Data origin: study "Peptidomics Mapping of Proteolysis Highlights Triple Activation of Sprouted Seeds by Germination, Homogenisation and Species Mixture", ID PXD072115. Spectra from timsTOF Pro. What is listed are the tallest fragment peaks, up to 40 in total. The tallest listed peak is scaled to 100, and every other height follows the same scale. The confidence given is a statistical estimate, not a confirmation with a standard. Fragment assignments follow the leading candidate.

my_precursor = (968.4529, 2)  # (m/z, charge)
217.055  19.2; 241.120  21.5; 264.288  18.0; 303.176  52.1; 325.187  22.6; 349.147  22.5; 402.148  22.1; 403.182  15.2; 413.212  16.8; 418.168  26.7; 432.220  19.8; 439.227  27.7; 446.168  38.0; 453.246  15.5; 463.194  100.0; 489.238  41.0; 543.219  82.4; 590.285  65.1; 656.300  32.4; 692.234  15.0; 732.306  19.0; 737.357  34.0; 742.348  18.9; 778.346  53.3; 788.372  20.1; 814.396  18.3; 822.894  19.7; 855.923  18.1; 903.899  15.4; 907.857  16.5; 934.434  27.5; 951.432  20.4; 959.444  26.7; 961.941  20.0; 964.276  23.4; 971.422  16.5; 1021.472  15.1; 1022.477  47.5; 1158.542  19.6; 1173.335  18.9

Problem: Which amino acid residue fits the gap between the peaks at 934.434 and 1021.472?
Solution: The residue mass of serine (S) is 87.032, which matches the gap of 87.038.

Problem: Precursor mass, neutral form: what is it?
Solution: 1934.891 Da, which is the difference m/z − 1.00728 multiplied by 2.

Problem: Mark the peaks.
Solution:
y3 +AGR	303.176
y4 +E	432.220
y5 +G	489.238
y6 +T	590.285
y8 +GM	778.346
y10 +GV	934.434
y11 +S	1021.472
y15^2+	737.357
y17^2+ +GN	822.894
b3 +QYG	349.147
b4 +N	463.194
b11	1158.542
b4-17	446.168
b5-17	543.219
b6-17	656.300
prec-18^2+	959.444
internal NPI	325.187
internal NPIN	439.227
internal PINQ	453.246

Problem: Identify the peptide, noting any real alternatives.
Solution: QYGNPINQSGVGMTGEAGR 99%